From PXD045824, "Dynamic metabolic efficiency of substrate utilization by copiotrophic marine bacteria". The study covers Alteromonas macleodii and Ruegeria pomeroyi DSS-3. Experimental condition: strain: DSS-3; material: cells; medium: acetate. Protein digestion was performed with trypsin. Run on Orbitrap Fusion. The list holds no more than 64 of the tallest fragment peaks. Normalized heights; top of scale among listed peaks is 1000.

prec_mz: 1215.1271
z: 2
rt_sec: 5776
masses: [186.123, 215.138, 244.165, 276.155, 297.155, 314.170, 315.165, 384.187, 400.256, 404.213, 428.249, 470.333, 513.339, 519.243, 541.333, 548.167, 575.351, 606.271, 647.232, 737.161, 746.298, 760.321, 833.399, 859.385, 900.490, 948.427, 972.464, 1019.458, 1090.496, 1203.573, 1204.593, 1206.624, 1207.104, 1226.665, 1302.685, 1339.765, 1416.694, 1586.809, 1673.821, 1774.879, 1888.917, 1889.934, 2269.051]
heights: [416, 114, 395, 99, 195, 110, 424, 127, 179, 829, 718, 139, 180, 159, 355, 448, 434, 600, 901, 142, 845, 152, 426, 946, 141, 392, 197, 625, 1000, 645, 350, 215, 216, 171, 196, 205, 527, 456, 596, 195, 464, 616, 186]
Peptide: GKEIINTSGLNVIAADNLSDGAEK (firm)
Modifications: none; Precursor error: -2.0 ppm; Explained intensity: 64%; Bonds covered: 17 of 23; Protein: Succinate--CoA ligase [ADP-forming] subunit beta (sucC, Q5LXC4); Residues: 367-390; Organism: Ruegeria pomeroyi; Residues the ladder does not order: G1-K2, G9-L10, N11-V12, N17-L18, G21-A22, E23-K24
Peak assignments: b2 = 186.123, y2 = 276.155, b3-18 = 297.155, b3 = 315.165, a4 = 400.256, y4 = 404.213, b4 = 428.249, a5 = 513.339, y5 = 519.243, b5 = 541.333, y6 = 606.271, y8 = 833.399, y9 = 948.427, y10 = 1019.458, y11 = 1090.496, y12 = 1203.573, p-17^2 = 1206.624, b12 = 1226.665, b13 = 1339.765, y14 = 1416.694, y16 = 1586.809, y17 = 1673.821, y18 = 1774.879, y19 = 1888.917, y19 isotope = 1889.934